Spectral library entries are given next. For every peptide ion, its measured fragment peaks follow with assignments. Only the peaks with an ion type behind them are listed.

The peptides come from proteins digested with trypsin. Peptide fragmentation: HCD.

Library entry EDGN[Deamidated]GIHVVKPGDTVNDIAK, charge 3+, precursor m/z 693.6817
129.102, 100 y1-H2O
130.086, 25 y1-NH3
147.113, 52 y1
200.139, 6 y2-H2O
218.150, 47 y2
227.066, 14 b2-H2O
228.170, 6 internal-VK
230.077, 7 internal-ND
237.134, 7 internal-HV
251.150, 7 internal-IH
270.108, 10 internal-PGD
284.088, 6 b3-H2O
331.233, 18 y3
350.218, 7 internal-IHV
399.114, 7 b4-H2O
456.135, 16 b5-H2O
515.263, 51 y10++
560.303, 12 y5
565.284, 8 b11-H2O++
579.309, 17 y11++
612.326, 24 y18+++
650.669, 17 y19+++
659.371, 7 y6
687.679, 77 p-H2O+++
746.910, 7 y14++
747.414, 8 y14++ 13C
751.364, 6 b15-H2O++
805.347, 18 b8-H2O
823.357, 11 b8
831.961, 8 y16++
865.902, 33 b17-H2O++
874.907, 18 b17++
904.414, 23 b9-H2O
917.984, 16 y18++
922.431, 16 b9
932.467, 32 y9
975.500, 16 y19++
1029.520, 62 y10
1032.510, 9 b10-H2O
1050.526, 6 b10
1157.616, 9 y11
1256.686, 8 y12
Conf.: 99%

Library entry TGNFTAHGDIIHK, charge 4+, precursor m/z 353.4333
120.080, 100 immonium F
129.102, 29 y1-H2O
130.086, 17 y1-NH3
131.081, 14 a2
147.112, 31 y1
159.076, 17 b2
255.673, 5 y4++
266.160, 15 y2-H2O
284.171, 38 y2
310.112, 5 internal-HGD
310.149, 6 internal-TAH
313.186, 12 y5++
397.254, 12 y3
410.225, 46 y7++
436.737, 5 y8-H2O++
445.743, 35 y8++
496.268, 30 y9++
569.800, 22 y10++
618.311, 14 y11-NH3++
664.370, 6 y6-H2O
682.387, 31 y6
819.443, 10 y7
Conf.: 99%

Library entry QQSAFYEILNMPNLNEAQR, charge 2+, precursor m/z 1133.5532
120.081, 12 immonium F
240.099, 13 b2-NH3
257.125, 18 b2
303.177, 10 y2
326.147, 12 b3-H2O
327.131, 12 b3-NH3
344.157, 8 b3
398.166, 34 b4-NH3
544.254, 11 b5-H2O
545.236, 34 b5-NH3
708.307, 13 b6-NH3
730.388, 10 y6
924.456, 14 y8-NH3
941.480, 100 y8
1072.525, 31 y9
1124.541, 20 p-H2O++
1186.564, 60 y10
1299.643, 64 y11
1412.722, 37 y12
1541.794, 38 y13
1704.841, 37 y14
1851.922, 20 y15
Conf.: 99%